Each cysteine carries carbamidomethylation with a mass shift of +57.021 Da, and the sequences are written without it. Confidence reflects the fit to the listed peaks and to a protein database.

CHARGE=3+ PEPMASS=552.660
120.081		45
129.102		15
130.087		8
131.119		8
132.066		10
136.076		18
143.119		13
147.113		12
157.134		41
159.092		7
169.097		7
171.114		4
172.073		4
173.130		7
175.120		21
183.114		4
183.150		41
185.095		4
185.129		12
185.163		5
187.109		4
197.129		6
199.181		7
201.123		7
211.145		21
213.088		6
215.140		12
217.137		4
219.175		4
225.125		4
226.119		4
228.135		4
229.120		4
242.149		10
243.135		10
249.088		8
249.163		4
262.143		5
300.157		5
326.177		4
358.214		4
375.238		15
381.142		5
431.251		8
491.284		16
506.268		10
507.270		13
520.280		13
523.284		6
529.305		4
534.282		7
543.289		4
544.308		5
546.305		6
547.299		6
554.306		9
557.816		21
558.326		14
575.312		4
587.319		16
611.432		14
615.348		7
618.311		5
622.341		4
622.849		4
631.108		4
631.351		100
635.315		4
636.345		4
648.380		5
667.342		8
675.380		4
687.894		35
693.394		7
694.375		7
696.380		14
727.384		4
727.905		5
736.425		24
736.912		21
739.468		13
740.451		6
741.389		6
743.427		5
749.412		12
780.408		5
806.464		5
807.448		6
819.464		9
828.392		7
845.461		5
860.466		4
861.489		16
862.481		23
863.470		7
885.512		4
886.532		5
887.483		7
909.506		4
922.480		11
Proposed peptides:
1) AIPLFGNSLK[Dimethyl]PDSLR, likely
Observed mass: 1654.958 Da
Peak identities: 120.081 = F immonium; 157.134 = a2; 175.120 = y1; 185.129 = b2; 358.214 = y3-NH3; 375.238 = y3; 491.284 = y13³⁺; 529.305 = y9²⁺; 557.816 = y10²⁺; 587.319 = y5; 622.341 = y11-H2O²⁺; 622.849 = y11-H2O²⁺+i; 631.351 = y11²⁺; 687.894 = y12²⁺; 696.380 = b7-NH3; 727.905 = y13-NH3²⁺; 736.425 = y13²⁺

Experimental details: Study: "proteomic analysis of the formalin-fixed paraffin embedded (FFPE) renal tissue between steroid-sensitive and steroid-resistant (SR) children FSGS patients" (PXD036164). Sampled organism(s): Homo sapiens. Experimental condition: material: kidney biopsy, formalin-fixed paraffin-embedded; clinical group: focal segmental glomerulosclerosis (children). Protein cleavage by trypsin. Acquisition details: instrument Q Exactive HF, fragmentation HCD.